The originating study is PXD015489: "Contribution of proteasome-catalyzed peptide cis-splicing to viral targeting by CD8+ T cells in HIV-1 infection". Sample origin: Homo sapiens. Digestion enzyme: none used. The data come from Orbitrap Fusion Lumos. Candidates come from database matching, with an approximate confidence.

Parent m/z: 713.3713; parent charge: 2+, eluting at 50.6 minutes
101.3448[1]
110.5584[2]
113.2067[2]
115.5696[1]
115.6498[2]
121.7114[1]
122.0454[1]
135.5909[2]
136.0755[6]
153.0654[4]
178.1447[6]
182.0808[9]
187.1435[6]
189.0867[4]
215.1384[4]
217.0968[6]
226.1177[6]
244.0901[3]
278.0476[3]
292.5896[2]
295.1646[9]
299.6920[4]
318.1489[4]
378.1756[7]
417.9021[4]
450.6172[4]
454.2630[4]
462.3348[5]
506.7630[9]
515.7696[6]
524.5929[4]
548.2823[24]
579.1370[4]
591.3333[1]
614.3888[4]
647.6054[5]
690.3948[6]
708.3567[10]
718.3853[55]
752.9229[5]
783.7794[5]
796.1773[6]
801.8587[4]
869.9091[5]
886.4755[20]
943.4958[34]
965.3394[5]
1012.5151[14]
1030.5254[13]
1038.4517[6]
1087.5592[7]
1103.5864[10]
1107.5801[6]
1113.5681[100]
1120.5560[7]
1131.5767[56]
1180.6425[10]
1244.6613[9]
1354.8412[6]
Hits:
#1 VADRLYPAGSTIY, 99%
Calculated monoisotopic mass: 1424.7300 Da | Mass error: -1.4 ppm | Intensity explained: 72% | Bond coverage: 6 of 12 | From protein: Mucin-5AC (MUC5AC, P98088) | Residues: 4786-4798
Peaks accounted for: 136.08: imm Y; 182.08: y(1); 187.14: int TI-CO; 189.09: int ST; 215.14: int TI; 226.12: int PAG; 295.16: y(2); 506.76: b(10)-H2O^2; 515.77: b(10)^2; 548.28: int DRLY; 690.39: a(6); 708.36: y(7); 718.39: b(6); 886.48: b(8); 943.50: b(9); 1012.52: b(10)-H2O; 1030.53: b(10); 1103.59: a(11); 1113.57: b(11)-H2O; 1131.58: b(11); 1244.66: b(12)